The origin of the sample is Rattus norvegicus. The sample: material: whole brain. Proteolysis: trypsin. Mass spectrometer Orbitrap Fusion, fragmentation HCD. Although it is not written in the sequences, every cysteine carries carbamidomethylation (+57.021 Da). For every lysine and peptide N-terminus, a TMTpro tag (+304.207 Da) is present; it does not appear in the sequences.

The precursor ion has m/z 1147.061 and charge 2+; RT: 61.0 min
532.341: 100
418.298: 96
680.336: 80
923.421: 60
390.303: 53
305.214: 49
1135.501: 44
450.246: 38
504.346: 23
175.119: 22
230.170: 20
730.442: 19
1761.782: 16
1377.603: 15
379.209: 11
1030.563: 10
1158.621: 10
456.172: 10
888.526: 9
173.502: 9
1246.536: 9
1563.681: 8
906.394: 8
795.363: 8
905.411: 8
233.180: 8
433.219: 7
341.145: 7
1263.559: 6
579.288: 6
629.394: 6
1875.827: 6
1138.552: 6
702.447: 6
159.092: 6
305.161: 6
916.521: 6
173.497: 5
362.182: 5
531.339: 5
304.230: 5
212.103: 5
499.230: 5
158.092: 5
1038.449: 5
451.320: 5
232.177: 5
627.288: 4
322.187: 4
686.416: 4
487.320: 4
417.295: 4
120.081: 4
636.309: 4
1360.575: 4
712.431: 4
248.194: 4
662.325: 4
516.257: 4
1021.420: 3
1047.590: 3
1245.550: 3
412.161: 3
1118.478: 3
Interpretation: LNPTWNQPDQDTEAGFR - 99%
Theoretical neutral mass: 2292.1096 Da | Explained intensity: 90% | Cleavages seen: 16 of 16 | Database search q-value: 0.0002 | Source protein: MYG1 exonuclease (Myg1, Q641W2) | Residues: 202-218 | Measured neutral mass: 2292.107 Da | Order not shown by the fragments: none
Interpreted peaks: y1 (175.12) | y2 (322.19) | y3 (379.21) | y4 (450.25) | y5 (579.29) | y6 (680.34) | y7 (795.36) | y8 (923.42) | y9 (1038.45) | y10 (1135.50) | y11 (1263.56) | y12 (1377.60) | y13 (1563.68) | y15 (1761.78) | y16 (1875.83) | b1 (418.30) | b2 (532.34) | b3 (629.39) | b4 (730.44) | b5 (916.52) | b6 (1030.56) | b7 (1158.62) | y1-NH3 (158.09) | y2-NH3 (305.16) | y3-NH3 (362.18) | y4-NH3 (433.22) | y6-H2O (662.33) | y8-H2O (905.41) | y8-NH3 (906.39) | y9-NH3 (1021.42) | y10-NH3 (1118.48) | y11-H2O (1245.55) | y11-NH3 (1246.54) | y12-NH3 (1360.58) | b4-H2O (712.43) | a1 (390.30) | a2 (504.35) | a4 (702.45) | a5 (888.53) | parent-NH3(2+) (1138.55) | int. NP (212.10) | int. QPD (341.15) | int. PDQD (456.17) | int. NPTW (499.23) | int. PTWNQ (627.29) | immonium F (120.08) | immonium W (159.09) | intact tag (305.21)